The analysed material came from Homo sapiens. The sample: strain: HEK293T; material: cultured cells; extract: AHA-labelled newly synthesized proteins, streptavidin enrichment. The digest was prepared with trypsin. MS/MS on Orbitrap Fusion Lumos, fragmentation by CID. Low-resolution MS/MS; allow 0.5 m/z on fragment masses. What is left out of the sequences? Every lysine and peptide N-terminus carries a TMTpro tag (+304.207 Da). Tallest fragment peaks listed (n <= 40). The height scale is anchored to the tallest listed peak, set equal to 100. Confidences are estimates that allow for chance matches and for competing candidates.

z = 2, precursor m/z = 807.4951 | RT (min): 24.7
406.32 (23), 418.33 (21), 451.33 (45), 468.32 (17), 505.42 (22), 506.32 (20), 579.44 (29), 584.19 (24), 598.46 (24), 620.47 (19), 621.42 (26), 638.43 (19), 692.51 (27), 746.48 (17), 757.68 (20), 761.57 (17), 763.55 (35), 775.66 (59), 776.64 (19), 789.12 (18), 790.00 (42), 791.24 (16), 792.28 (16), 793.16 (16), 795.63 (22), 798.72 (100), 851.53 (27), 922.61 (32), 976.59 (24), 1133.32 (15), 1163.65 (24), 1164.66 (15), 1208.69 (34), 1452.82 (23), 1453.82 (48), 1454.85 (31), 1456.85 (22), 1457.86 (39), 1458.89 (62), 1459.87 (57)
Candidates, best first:
1. YAVNVALQK 0.99
Monoisotopic mass: 1612.9798 Da
Error: -2.6 ppm
Cleavages seen: 6 of 8
Protein: Fanconi anemia group I protein (FANCI, Q9NVI1)
Residues: 841-849
Protein's organism: Homo sapiens
What each peak is:
451.33 → y1
579.44 → y2
692.51 → y3
763.55 → y4
976.59 → y6
468.32 → b1
638.43 → b3
851.53 → b5
922.61 → b6
1163.65 → b8
746.48 → y4-NH3
620.47 → b3-H2O
621.42 → b3-NH3
798.72 → p-H2O^2
1164.66 → b8 13C